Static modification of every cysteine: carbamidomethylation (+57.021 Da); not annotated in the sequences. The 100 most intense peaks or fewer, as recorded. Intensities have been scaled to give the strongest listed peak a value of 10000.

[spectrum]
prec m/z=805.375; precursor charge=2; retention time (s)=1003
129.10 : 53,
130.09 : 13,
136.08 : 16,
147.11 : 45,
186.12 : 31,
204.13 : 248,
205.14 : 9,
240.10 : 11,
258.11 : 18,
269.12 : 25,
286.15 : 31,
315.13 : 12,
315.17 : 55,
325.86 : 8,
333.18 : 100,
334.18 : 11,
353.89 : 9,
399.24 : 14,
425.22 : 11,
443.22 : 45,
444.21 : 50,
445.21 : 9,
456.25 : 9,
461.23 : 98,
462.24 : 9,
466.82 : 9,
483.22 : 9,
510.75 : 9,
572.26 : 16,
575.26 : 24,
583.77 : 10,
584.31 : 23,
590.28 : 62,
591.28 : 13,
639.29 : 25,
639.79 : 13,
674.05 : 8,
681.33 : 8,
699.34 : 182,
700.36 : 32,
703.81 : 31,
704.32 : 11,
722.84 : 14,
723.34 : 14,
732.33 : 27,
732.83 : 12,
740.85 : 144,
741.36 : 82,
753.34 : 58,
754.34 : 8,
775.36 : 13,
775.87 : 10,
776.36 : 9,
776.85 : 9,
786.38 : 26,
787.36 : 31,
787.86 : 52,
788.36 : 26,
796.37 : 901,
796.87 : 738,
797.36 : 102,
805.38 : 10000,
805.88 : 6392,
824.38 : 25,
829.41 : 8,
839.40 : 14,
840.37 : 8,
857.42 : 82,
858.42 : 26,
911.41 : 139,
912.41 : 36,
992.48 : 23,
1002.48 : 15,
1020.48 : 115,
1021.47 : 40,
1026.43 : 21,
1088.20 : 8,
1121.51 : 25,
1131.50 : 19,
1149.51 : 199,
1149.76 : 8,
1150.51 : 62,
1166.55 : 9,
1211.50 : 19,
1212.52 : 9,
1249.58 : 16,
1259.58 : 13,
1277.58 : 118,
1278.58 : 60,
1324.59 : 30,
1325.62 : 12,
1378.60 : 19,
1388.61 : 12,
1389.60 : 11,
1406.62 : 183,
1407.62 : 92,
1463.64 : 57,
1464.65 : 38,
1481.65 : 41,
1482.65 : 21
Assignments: 129.10: y1-H2O+, 130.09: y1-NH3+, 136.08: imm. Y, 147.11: y1+, 186.12: y2-H2O+, 204.13: y2+, 205.14: y2+ iso1, 240.10: int EQ-H2O, 258.11: int EQ, 269.12: b2-NH3+, 286.15: b2+, 315.13: int QEG, 315.17: y3-H2O+, 333.18: y3+, 334.18: y3+ iso1, 399.24: b3+, 443.22: y4-H2O+, 444.21: y4-NH3+, 445.21: y4-NH3+ iso1, 456.25: b4+, 461.23: y4+, 462.24: y4+ iso1, 510.75: b9++, 572.26: y5-H2O+, 575.26: b10++, 584.31: b5+, 590.28: y5+, 591.28: y5+ iso1, 639.29: b11++, 639.79: b11++ iso1, 681.33: b6-H2O+, 699.34: b6+, 703.81: b12++, 732.33: b13++, 732.83: b13++ iso1, 740.85: y13++, 741.36: y13++ iso1, 753.34: y6+, 754.34: y6+ iso1, 786.38: b7+, 796.37: p-H2O++, 796.87: p-H2O++ iso1, 805.38: p++, 805.88: p++ iso1, 824.38: y7+, 829.41: a8+, 839.40: b8-H2O+, 840.37: b8-NH3+, 857.42: b8+, 858.42: b8+ iso1, 911.41: y8+, 912.41: y8+ iso1, 992.48: a9+, 1002.48: b9-H2O+, 1020.48: b9+, 1026.43: y9+, 1131.50: b10-H2O+, 1149.51: b10+, 1150.51: b10+ iso1, 1211.50: y11+, 1212.52: y11+ iso1, 1249.58: a11+, 1259.58: b11-H2O+, 1277.58: b11+, 1278.58: b11+ iso1, 1324.59: y12+, 1388.61: b12-H2O+, 1389.60: b12-NH3+, 1406.62: b12+, 1407.62: b12+ iso1, 1463.64: b13+, 1464.65: b13+ iso1
Putative IDs:
- ERIGQDSAYEQEGK | 99%
Modifications: none; Monoisotopic mass: 1608.7380 Da; Cleavages seen: 13 of 13; Measured neutral mass: 1608.735 Da; Stretches of unproven order: none

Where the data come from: Experimental condition: run type: standard. The peptide ions were fragmented by HCD. No biological sample was used; the peptides were synthesised.